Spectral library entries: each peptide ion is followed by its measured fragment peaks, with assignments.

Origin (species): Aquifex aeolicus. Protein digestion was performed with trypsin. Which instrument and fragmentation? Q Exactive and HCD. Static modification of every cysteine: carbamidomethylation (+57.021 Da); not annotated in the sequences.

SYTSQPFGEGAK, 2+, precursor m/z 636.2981
153.634: 3%
160.074: 4%
171.076: 5% "int TS-H2O"
175.118: 7%
178.085: 3%
189.086: 6% "int TS"
208.108: 4%
211.143: 4%
216.097: 6% "int SQ"
223.107: 74% "a2"
233.092: 4% "b2-H2O"
242.086: 3%
244.165: 5%
251.102: 32% "b2"
259.092: 4%
272.171: 4%
275.172: 9% "y3"
299.135: 7%
306.145: 3%
318.533: 3%
334.141: 7% "b3-H2O"
343.207: 4%
352.150: 10% "b3"
355.125: 3%
403.159: 5%
421.171: 5% "b4-H2O"
431.194: 8% "int PFGE"
436.184: 4%
450.737: 7%
461.235: 15% "y5"
480.737: 3%
497.164: 3%
549.229: 5% "b5-H2O"
559.254: 6% "int PFGEGA"
604.283: 5%
608.309: 4%
627.807: 28%
674.375: 5%
705.355: 100% "y7"
717.371: 10%
815.394: 5%
816.399: 17%
886.463: 5%
900.468: 8%
920.445: 23% "y9"
1021.495: 28% "y10"
1200.168: 3%
Confidence: very strong

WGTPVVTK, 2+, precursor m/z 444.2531
157.133: 9%
159.092: 45% "imm W"
167.056: 8%
169.133: 6%
170.060: 53%
183.113: 3%
185.128: 7%
197.128: 9%
199.087: 3%
200.139: 10%
201.087: 3%
201.124: 2%
223.064: 3%
225.043: 5%
227.081: 10%
230.151: 4% "y2-H2O"
244.108: 8% "b2"
248.160: 17% "y2"
256.106: 5%
258.144: 3%
272.178: 3% "y5++"
275.170: 4%
282.124: 5%
284.103: 3%
296.196: 7% "int PVV"
298.176: 3% "int TPV"
310.119: 3%
310.177: 6%
314.171: 4%
324.987: 2%
328.129: 6%
341.018: 11%
342.997: 3%
345.156: 4% "b3"
347.229: 12% "y3"
350.135: 3%
355.198: 4% "int GTPV"
359.028: 100%
381.213: 3%
388.256: 3%
397.243: 6% "int TPVV"
425.182: 4%
426.735: 19%
429.088: 6%
435.740: 25% "precursor-NH3++"
446.296: 3% "y4"
454.265: 5%
496.245: 6%
501.339: 3%
524.248: 5%
543.350: 29% "y5"
605.324: 4%
609.324: 3%
623.320: 3%
644.400: 11% "y6"
659.302: 7%
683.409: 11% "y7-H2O"
701.418: 49% "y7"
706.356: 3%
721.387: 2%
739.395: 3%
772.471: 5%
773.464: 6%
787.456: 9%
Confidence: very strong

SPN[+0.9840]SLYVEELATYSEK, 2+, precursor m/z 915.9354
157.097: 20% "a2"
175.071: 19%
175.119: 17%
185.092: 10% "b2"
199.180: 8%
201.087: 12%
201.123: 12%
213.087: 12%
215.139: 14%
227.176: 10%
243.133: 21%
260.106: 10%
274.187: 46%
276.155: 10% "y2"
298.140: 8%
300.121: 20% "b3"
363.186: 14% "y3"
369.140: 11% "b4-H2O"
413.205: 8% "int PN[+0.9840]SL"
472.243: 10% "a5"
482.223: 13% "b5-H2O"
487.203: 13%
488.282: 8%
500.236: 13% "b5"
526.250: 16% "y4"
613.241: 19%
614.228: 12%
627.297: 17% "y5"
635.305: 10% "a6"
637.348: 10%
645.292: 12% "b6-H2O"
663.297: 10% "b6"
684.402: 44%
698.334: 18% "y6"
726.335: 12%
734.365: 8%
802.391: 9%
811.425: 12% "y7"
847.461: 12%
872.420: 40% "y15++"
904.488: 74%
906.933: 9% "precursor-H2O++"
907.462: 8%
925.378: 17%
940.460: 15% "y8"
975.524: 63%
1069.509: 39% "y9"
1088.392: 9%
1088.611: 100%
1095.475: 14%
1104.531: 8%
1105.589: 12%
1152.500: 34%
1168.573: 50% "y10"
1201.702: 11%
1258.725: 23%
1265.589: 8%
1273.686: 23%
1331.646: 45% "y11"
1348.607: 9%
1372.767: 27%
1444.727: 30% "y12"
1531.751: 15% "y13"
1646.781: 22% "y14"
Confidence: very strong

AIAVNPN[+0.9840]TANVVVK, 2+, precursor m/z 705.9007
157.133: 26% "a2"
171.113: 12% "int AV"
185.128: 51% "b2"
186.087: 4% "int AN"
197.092: 3%
214.118: 4% "int VN"
226.119: 11%
237.123: 6%
246.182: 6% "y2"
254.149: 3%
256.138: 4%
256.165: 69% "b3"
283.143: 16%
285.155: 14% "int AVN"
299.170: 3%
311.138: 3%
325.187: 7%
327.168: 3%
327.239: 10% "y3-H2O"
345.251: 4% "y3"
353.180: 4%
355.235: 13% "b4"
356.192: 6%
356.234: 3%
370.208: 8%
424.256: 5%
440.252: 3%
452.256: 3%
458.262: 8%
459.264: 16%
471.276: 3%
471.766: 30% "y9++"
511.763: 3%
512.264: 3%
520.278: 6% "y10-NH3++"
528.789: 6% "y10++"
542.243: 4%
558.361: 4% "y5"
598.283: 9% "int PN[+0.9840]TANV"
629.399: 8% "y6"
669.357: 4%
689.322: 3%
697.353: 8%
730.446: 14% "y7"
796.417: 9%
814.421: 4%
828.427: 3%
845.472: 26% "y8"
893.448: 4%
902.393: 7%
909.441: 6%
924.507: 4% "y9-H2O"
925.516: 4% "y9-H2O iso1"
941.541: 9%
942.525: 100% "y9"
973.434: 10%
1020.474: 4%
1038.555: 6% "y10-H2O"
1055.579: 5%
1056.567: 32% "y10"
1084.466: 4%
1155.639: 9% "y11"
1226.668: 6% "y12"
1227.694: 3%
Confidence: very strong